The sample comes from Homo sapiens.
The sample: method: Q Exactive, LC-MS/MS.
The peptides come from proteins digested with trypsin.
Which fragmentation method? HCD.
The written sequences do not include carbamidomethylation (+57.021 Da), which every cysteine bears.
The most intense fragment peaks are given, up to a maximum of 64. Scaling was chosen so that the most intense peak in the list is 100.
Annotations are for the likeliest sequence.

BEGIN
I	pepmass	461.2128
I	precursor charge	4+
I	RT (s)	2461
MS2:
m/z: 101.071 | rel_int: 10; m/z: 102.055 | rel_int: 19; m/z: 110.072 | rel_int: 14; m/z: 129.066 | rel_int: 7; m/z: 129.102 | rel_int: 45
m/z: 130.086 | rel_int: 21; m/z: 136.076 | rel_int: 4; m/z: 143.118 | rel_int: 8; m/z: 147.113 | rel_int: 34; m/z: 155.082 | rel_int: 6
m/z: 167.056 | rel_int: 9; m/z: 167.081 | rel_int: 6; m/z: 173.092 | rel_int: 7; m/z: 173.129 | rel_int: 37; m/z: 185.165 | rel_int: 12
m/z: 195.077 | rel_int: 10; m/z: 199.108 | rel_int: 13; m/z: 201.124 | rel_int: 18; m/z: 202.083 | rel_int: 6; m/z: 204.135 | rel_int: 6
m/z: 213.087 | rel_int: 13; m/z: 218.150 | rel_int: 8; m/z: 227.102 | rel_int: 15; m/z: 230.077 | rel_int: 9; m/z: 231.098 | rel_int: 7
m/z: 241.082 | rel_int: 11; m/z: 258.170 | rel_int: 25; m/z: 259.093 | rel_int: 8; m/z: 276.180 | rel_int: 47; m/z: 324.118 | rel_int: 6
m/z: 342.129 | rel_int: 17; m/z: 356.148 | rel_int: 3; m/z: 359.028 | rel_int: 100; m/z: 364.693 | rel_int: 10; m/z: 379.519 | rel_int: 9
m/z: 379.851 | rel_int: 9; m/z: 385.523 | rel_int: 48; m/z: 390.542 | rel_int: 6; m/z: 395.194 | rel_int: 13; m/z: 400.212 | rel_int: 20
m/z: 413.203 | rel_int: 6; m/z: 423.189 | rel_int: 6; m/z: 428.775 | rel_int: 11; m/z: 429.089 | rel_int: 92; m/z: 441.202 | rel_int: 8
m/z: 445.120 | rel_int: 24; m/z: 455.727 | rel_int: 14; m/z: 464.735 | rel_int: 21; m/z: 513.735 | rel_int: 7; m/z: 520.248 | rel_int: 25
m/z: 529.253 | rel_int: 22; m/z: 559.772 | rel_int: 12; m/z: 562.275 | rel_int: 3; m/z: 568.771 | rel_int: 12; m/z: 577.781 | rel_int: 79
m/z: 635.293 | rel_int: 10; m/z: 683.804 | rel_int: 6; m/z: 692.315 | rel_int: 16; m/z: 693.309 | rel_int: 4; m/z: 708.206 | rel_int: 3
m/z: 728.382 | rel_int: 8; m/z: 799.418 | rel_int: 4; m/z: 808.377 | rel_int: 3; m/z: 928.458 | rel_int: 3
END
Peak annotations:
- 147.113: y(1)
- 728.382: y(7)
- 364.693: y(7)++
- 799.418: y(8)
- 400.212: y(8)++
- 928.458: y(9)
- 464.735: y(9)++
- 529.253: y(10)++
- 577.781: y(11)++
- 385.523: y(11)+++
- 635.293: y(12)++
- 692.315: y(13)++
- 259.093: b(2)
- 129.102: y(1)-H2O
- 130.086: y(1)-NH3
- 455.727: y(9)-H2O++
- 520.248: y(10)-H2O++
- 568.771: y(11)-H2O++
- 683.804: y(13)-NH3++
- 241.082: b(2)-H2O
- 342.129: b(3)-H2O
- 441.202: b(4)-H2O
- 102.055: a(1)
- 231.098: a(2)
- 101.071: AG-CO internal
- 129.066: AG internal
- 173.129: TV-CO internal
- 199.108: PE-CO internal
- 201.124: TV internal
- 202.083: ND-CO internal
- 213.087: DP internal
- 227.102: PE internal
- 230.077: ND internal
- 356.148: PEE internal
- 110.072: Imm-H
Best match: EETVNDPEEAGHRSGSK [99%]
Chemical formula: C73H116N24O32
Precursor error: +1.8 ppm
Intensity explained: 57%
Bond coverage: 9 of 16
Protein match: Nucleolar protein 56 (NOP56, O00567)
Taxon: Homo sapiens
Neutral mass: 1840.822 Da
Stretches of unproven order: T3-V4, G11-S16